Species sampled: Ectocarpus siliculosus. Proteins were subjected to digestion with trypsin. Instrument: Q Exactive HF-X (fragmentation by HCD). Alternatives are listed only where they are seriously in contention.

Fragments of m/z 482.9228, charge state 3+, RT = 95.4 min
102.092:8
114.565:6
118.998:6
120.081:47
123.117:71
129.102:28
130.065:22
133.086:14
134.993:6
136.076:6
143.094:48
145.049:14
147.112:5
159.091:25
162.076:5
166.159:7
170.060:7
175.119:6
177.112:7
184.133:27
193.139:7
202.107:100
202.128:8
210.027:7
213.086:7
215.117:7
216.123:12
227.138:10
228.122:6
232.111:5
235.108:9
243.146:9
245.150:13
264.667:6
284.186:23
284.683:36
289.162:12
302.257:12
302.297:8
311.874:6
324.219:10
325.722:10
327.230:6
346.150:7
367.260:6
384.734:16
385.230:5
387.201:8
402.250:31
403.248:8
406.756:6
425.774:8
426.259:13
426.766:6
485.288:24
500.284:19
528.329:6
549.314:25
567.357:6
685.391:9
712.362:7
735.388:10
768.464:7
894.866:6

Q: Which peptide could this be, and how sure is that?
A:
- [Gln->pyro-Glu]-QFKIPDWFLNR [secure, 99%]

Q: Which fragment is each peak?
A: {"175.119": "y(1) +R", "289.162": "y(2) +N", "402.250": "y(3) +L", "549.314": "y(4) +F", "735.388": "y(5) +W", "387.201": "b(3) +[Gln->pyro-Glu]-QFK", "500.284": "b(4) +I", "712.362": "b(6) +PD", "120.081": "immonium F", "159.091": "immonium W"}

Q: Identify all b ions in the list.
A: b3, b4 and b6.

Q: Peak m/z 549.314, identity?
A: The peak at m/z 549.314 belongs to y(4), i.e. the last 4 residues (FLNR), charge 1+.

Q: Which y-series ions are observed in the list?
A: y1, y2, y3, y4 and y5.